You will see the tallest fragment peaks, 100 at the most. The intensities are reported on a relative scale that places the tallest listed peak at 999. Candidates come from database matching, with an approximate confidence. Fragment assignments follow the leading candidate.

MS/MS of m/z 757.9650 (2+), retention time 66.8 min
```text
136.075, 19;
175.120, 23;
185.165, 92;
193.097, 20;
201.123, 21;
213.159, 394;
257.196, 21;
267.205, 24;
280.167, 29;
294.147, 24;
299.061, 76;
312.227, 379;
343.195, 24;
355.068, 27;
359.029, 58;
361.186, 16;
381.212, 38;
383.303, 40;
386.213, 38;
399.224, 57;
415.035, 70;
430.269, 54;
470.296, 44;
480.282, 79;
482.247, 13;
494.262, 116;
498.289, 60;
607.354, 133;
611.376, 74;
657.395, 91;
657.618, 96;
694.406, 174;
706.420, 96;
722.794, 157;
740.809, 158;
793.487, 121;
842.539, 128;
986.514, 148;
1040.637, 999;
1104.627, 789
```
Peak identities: 294.147 [y2] | 494.262 [y4] | 607.354 [y5] | 706.420 [y6] | 1104.627 [y10] | 213.159 [b2] | 312.227 [b3] | 1040.637 [y10-64] | 185.165 [a2] | 201.123 [internal TV] | 399.224 [internal PTVT] | 498.289 [internal PTVTV] | 611.376 [internal PTVTVL]
Possible sequences:
1) LVVVPTVTVLTVM[+15.9949]K (0.99)
Elemental formula: C70H127N15O19S | Mass error: +0.1 ppm | Protein match: Uncharacterized protein (CHLRE_09g405050v5, A0A2K3DCJ3) | Residues: 7-20 | Species: Chlamydomonas reinhardtii | Precursor neutral mass: 1513.915 Da | Stretches of unproven order: L1-V2, P5-T8, T11-V12, M13-K14

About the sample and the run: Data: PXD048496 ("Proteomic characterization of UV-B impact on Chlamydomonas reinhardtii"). The origin of the sample is Chlamydomonas reinhardtii. Sample details: material: cells, membrane-enriched pellet; treatment: UV-B; time: 16 h; medium: High Salt Medium. Digested with trypsin. For these measurements the instrument was Q Exactive HF.